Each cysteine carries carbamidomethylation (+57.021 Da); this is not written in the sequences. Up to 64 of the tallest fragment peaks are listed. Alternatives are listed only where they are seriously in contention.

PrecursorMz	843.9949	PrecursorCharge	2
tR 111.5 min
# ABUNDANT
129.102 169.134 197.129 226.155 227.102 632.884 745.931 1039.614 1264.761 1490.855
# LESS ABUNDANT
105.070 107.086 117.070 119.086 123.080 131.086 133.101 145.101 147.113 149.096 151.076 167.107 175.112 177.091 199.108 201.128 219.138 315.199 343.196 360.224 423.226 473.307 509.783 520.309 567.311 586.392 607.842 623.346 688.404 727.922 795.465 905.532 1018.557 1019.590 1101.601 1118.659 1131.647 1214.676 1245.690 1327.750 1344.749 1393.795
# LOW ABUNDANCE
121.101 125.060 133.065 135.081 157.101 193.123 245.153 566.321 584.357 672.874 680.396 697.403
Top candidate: PVPEPKPNEILINVK (99%)
PTMs: none | Molecular formula: C78H131N19O22 | Mass error: +2.2 ppm | Bond coverage: 10 of 14 | Source protein: Alcohol dehydrogenase 3, mitochondrial (ADH3, P07246) | Protein positions: 52-66 | Species: Saccharomyces cerevisiae | Cleavage: one end was not made by the enzyme | Order not fixed by the main ion series: P7-I10, N13-V14
Fragment ions: 129.102 is y1-H2O; 147.113 is y1; 169.134 is a2; 197.129 is b2; 199.108 is int PE-CO; 226.155 is int PK; 227.102 is int PE; 343.196 is y3-NH3; 360.224 is y3; 423.226 is b4; 473.307 is y4; 520.309 is y9^2; 567.311 is int PNEIL; 584.357 is y10^2; 586.392 is y5; 607.842 is b11^2; 632.884 is y11^2; 680.396 is int PNEILI; 688.404 is y12-H2O^2; 697.403 is y12^2; 745.931 is y13^2; 795.465 is y14^2; 1039.614 is y9; 1101.601 is b10; 1214.676 is b11; 1264.761 is y11; 1327.750 is b12; 1393.795 is y12; 1490.855 is y13

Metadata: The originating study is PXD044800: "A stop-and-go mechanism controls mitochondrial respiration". Species sampled: Saccharomyces cerevisiae. Experimental condition: material: mitochondria. Digestion enzyme: trypsin. The experiment used Orbitrap Exploris 480 as its mass spectrometer.